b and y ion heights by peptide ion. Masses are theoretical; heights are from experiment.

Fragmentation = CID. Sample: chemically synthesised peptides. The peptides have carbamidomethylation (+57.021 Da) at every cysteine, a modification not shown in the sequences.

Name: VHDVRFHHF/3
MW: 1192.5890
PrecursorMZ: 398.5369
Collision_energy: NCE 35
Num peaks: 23
119.071 1 b2²⁺
166.086 7 y1
226.119 1 b4²⁺
237.135 13 b2
294.140 1 y4²⁺
303.145 6 y2
304.169 1 b5²⁺
352.162 38 b3
372.190 1 y5²⁺
421.725 100 y6²⁺
440.204 1 y3
446.233 8 b7²⁺
451.230 1 b4
479.238 23 y7²⁺
514.762 18 b8²⁺
547.768 14 y8²⁺
587.273 1 y4
607.331 1 b5
743.374 1 y5
754.399 1 b6
842.442 1 y6
891.458 1 b7
957.469 1 y7

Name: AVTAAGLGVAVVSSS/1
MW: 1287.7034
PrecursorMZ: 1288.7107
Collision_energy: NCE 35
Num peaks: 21
379.182 1 y4
414.235 1 b5
471.256 1 b6
478.251 1 y5
549.288 2 y6
584.340 6 b7
641.362 9 b8
648.356 3 y7
705.378 5 y8
740.430 31 b9
811.467 36 b10
818.462 2 y9
875.483 12 y10
910.536 78 b11
946.520 3 y11
1009.604 100 b12
1017.557 2 y12
1096.636 41 b13
1118.605 3 y13
1183.668 78 b14
1217.674 1 y14

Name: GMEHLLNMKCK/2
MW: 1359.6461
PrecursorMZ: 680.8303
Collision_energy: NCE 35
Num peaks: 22
307.143 30 y2
318.112 3 b3
341.173 3 b6²⁺
397.207 10 y6²⁺
398.195 5 b7²⁺
435.238 13 y3
455.171 23 b4
522.278 42 y8²⁺
527.762 8 b9²⁺
566.279 100 y4
568.255 95 b5
586.799 24 y9²⁺
607.778 30 b10²⁺
652.320 49 y10²⁺
793.406 69 y6
795.382 23 b7
906.490 47 y7
926.422 34 b8
1043.549 12 y8
1054.517 23 b9
1172.591 2 y9
1214.548 7 b10

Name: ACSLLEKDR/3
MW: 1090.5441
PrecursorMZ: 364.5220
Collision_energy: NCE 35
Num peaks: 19
175.119 2 y1
209.624 1 y3²⁺
232.075 7 b2
274.145 1 y4²⁺
290.146 1 y2
319.107 1 b3
330.687 3 y5²⁺
387.229 3 y6²⁺
418.241 2 y3
430.745 100 y7²⁺
459.223 1 b8²⁺
510.761 29 y8²⁺
545.275 1 b5
547.283 2 y4
660.367 2 y5
674.318 1 b6
773.452 1 y6
802.413 1 b7
860.484 1 y7

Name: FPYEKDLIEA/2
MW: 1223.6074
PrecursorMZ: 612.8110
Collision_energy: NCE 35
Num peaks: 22
219.098 10 y2
245.128 11 b2
332.182 4 y3
333.168 1 b5²⁺
408.192 6 b3
409.219 1 y7²⁺
445.266 2 y4
447.224 3 b7²⁺
490.750 9 y8²⁺
503.766 11 b8²⁺
537.234 13 b4
539.277 100 y9²⁺
568.287 91 b9²⁺
665.329 8 b5
688.388 11 y6
780.356 6 b6
817.430 16 y7
893.440 18 b7
980.494 43 y8
1006.524 93 b8
1077.546 6 y9
1135.567 3 b9

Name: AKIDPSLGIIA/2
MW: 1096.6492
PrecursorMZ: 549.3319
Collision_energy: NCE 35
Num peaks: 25
200.139 3 b2
203.139 12 y2
263.155 1 b5²⁺
306.671 1 b6²⁺
313.223 4 b3
316.223 1 y3
363.213 1 b7²⁺
373.245 3 y4
391.724 1 b8²⁺
428.250 19 b4
448.266 32 b9²⁺
486.329 2 y5
504.808 100 b10²⁺
513.813 1 y10²⁺
525.303 2 b5
573.361 1 y6
612.335 2 b6
670.413 18 y7
725.419 9 b7
782.441 5 b8
785.440 3 y8
895.525 70 b9
898.524 5 y9
1008.609 2 b10
1026.619 1 y10

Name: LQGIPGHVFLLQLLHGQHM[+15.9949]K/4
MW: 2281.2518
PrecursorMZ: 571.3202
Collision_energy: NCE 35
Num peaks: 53
187.093 2 y4³⁺
216.107 1 y3²⁺
242.150 87 b2
280.136 1 y4²⁺
289.482 2 y7³⁺
294.148 5 y2
299.171 21 b3
327.176 3 y8³⁺
352.198 18 b7²⁺
377.177 10 y6²⁺
401.732 13 b8²⁺
407.557 2 y10³⁺
412.255 18 b4
431.207 3 y3
445.252 3 y11³⁺
475.266 8 b9²⁺
490.261 5 y8²⁺
494.275 2 y12³⁺
527.297 9 y13³⁺
531.808 8 b10²⁺
554.290 30 y9²⁺
556.331 33 b15³⁺
572.984 1 y14³⁺
575.338 1 b16³⁺
588.350 7 b11²⁺
591.991 10 y15³⁺
610.832 25 y10²⁺
616.287 16 y5
652.380 8 b12²⁺
662.036 23 y17³⁺
663.711 8 b18³⁺
667.374 27 y11²⁺
703.389 11 b7
708.922 15 b13²⁺
712.723 16 b19³⁺
740.908 100 y12²⁺
753.346 11 y6
765.464 5 b14²⁺
790.443 56 y13²⁺
802.457 2 b8
833.993 1 b15²⁺
858.972 5 y14²⁺
862.504 1 b16²⁺
866.430 3 y7
887.483 9 y15²⁺
926.533 3 b17²⁺
949.525 2 b9
979.514 1 y8
992.551 1 y17²⁺
995.063 2 b18²⁺
1062.609 1 b10
1175.693 1 b11
1416.836 1 b13

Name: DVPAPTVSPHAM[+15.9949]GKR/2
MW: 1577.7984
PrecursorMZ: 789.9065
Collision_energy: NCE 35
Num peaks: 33
303.214 1 y2
312.155 1 b3
360.235 1 y3
383.193 1 b4
406.713 1 y7²⁺
450.229 1 y8²⁺
480.245 1 b5
499.764 1 y9²⁺
501.256 1 b10²⁺
507.271 1 y4
550.287 1 y10²⁺
578.308 1 y5
581.293 1 b6
598.814 38 y11²⁺
610.292 1 b12²⁺
634.332 3 y12²⁺
680.361 2 b7
682.859 100 y13²⁺
715.367 1 y6
732.393 38 y14²⁺
767.393 2 b8
812.420 8 y7
864.446 1 b9
899.452 13 y8
998.520 2 y9
1001.505 1 b10
1072.542 1 b11
1099.568 1 y10
1196.620 12 y11
1219.578 1 b12
1267.658 2 y12
1364.710 2 y13
1404.694 2 b14

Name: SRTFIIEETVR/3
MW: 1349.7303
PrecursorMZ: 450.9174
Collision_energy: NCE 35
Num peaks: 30
173.098 2 b3²⁺
175.119 15 y1
188.121 1 y3²⁺
244.140 2 b2
246.632 1 b4²⁺
252.642 4 y4²⁺
274.187 11 y2
303.174 14 b5²⁺
317.164 28 y5²⁺
345.188 1 b3
359.716 100 b6²⁺
373.706 44 y6²⁺
375.235 31 y3
424.237 82 b7²⁺
430.248 5 y7²⁺
488.759 25 b8²⁺
492.257 9 b4
503.782 2 y8²⁺
504.278 56 y4
539.282 13 b9²⁺
554.306 2 y9²⁺
588.817 3 b10²⁺
605.341 77 b5
633.320 80 y5
718.425 37 b6
746.404 14 y6
847.467 4 b7
859.488 1 y7
976.510 1 b8
1077.557 1 b9

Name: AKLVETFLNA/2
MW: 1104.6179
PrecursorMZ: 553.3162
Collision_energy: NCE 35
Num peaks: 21
200.139 6 b2
204.098 24 y2
271.171 1 b5²⁺
313.223 5 b3
317.182 18 y3
395.229 6 b7²⁺
412.292 80 b4
451.771 10 b8²⁺
464.250 43 y4
508.792 79 b9²⁺
517.798 10 y9²⁺
541.334 49 b5
565.298 32 y5
642.382 47 b6
694.341 66 y6
789.451 37 b7
793.409 9 y7
902.535 100 b8
906.493 16 y8
1016.578 4 b9
1034.588 1 y9

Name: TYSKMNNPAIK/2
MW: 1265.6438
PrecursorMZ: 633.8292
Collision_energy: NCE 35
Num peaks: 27
260.197 6 y2
265.118 7 b2
306.147 1 b5²⁺
331.234 2 y3
352.150 6 b3
363.168 1 b6²⁺
394.210 1 y7²⁺
420.189 2 b7²⁺
428.287 20 y4
458.258 16 y8²⁺
468.716 3 b8²⁺
480.245 8 b4
501.774 100 y9²⁺
504.234 8 b9²⁺
542.330 15 y5
560.776 12 b10²⁺
583.305 15 y10²⁺
611.286 43 b5
656.373 33 y6
725.329 6 b6
787.413 79 y7
839.372 14 b7
915.508 16 y8
936.424 1 b8
1002.540 45 y9
1007.461 16 b9
1120.546 28 b10

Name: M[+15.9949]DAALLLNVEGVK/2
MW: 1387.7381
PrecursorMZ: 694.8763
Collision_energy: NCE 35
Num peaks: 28
246.181 1 y2
263.070 16 b2
303.203 12 y3
323.182 1 y6²⁺
334.107 30 b3
379.724 1 y7²⁺
405.144 27 b4
432.245 11 y4
436.266 2 y8²⁺
518.228 31 b5
528.327 1 y10²⁺
531.314 11 y5
563.845 1 y11²⁺
621.359 1 y12²⁺
631.312 42 b6
645.357 65 y6
744.396 29 b7
758.441 95 y7
858.439 4 b8
871.525 100 y8
957.507 9 b9
984.609 69 y9
1055.646 45 y10
1086.550 14 b10
1126.683 12 y11
1143.571 2 b11
1241.710 1 y12
1242.640 14 b12

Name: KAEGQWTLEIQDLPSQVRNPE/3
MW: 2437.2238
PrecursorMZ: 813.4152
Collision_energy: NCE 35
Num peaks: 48
245.113 5 y2
258.132 2 y4²⁺
329.182 1 b3
359.156 4 y3
386.203 1 b4
415.212 2 y7²⁺
463.738 24 y8²⁺
514.262 3 b5
515.257 22 y4
520.280 5 y9²⁺
577.794 3 y10²⁺
578.803 4 b10²⁺
614.326 21 y5
641.823 6 y11²⁺
642.833 13 b11²⁺
698.365 10 y12²⁺
700.341 21 b6
700.346 21 b12²⁺
742.384 17 y6
756.888 56 b13²⁺
762.886 11 y13²⁺
805.415 8 b14²⁺
819.428 3 y14²⁺
829.416 6 y7
848.931 7 b15²⁺
912.960 20 b16²⁺
914.473 8 b8
926.469 95 y8
962.494 28 b17²⁺
962.992 28 y16²⁺
1027.021 7 y17²⁺
1039.553 10 y9
1040.545 39 b18²⁺
1043.516 7 b9
1055.532 29 y18²⁺
1097.566 92 b19²⁺
1120.053 3 y19²⁺
1154.580 14 y10
1155.572 100 y20²⁺
1156.600 48 b10
1282.639 2 y11
1284.658 2 b11
1395.723 1 y12
1399.685 2 b12
1512.769 10 b13
1524.765 1 y13
1609.822 1 b14
1696.854 1 b15